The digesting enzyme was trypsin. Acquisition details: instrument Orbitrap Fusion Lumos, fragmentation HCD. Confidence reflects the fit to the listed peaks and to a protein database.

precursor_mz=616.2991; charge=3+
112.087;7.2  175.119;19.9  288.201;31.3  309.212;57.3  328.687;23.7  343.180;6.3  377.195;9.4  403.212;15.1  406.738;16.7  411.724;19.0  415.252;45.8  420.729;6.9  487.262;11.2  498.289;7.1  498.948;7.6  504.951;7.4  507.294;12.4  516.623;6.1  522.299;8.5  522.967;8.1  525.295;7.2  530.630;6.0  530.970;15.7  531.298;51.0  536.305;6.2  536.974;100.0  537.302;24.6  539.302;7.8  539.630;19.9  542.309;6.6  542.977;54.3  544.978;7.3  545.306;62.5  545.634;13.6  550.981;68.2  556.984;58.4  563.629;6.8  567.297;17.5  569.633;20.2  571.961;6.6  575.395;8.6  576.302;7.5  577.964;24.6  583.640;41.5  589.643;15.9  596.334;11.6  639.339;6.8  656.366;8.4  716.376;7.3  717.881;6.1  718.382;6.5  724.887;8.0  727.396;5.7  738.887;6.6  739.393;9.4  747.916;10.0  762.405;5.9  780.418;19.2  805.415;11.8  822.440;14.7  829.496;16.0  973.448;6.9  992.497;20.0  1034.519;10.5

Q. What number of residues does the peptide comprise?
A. Residue count: 11.

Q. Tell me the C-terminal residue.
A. It is arginine (R).

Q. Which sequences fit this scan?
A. [TMTpro]-RRET[Phospho]PS[Phospho]PRPMR
Chance of being right: 0.99

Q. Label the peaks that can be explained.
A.
Imm-R-NH3: 112.087
y1: 175.119
b2(2+): 309.212
y5(2+): 328.687
y3: 403.212
y7-H3PO4(2+): 411.724
b4-H3PO4(2+): 415.252
parent-H3PO4(3+): 583.640
y5-NH3: 639.339
y5: 656.366
y7-H3PO4: 822.440
b4-H3PO4: 829.496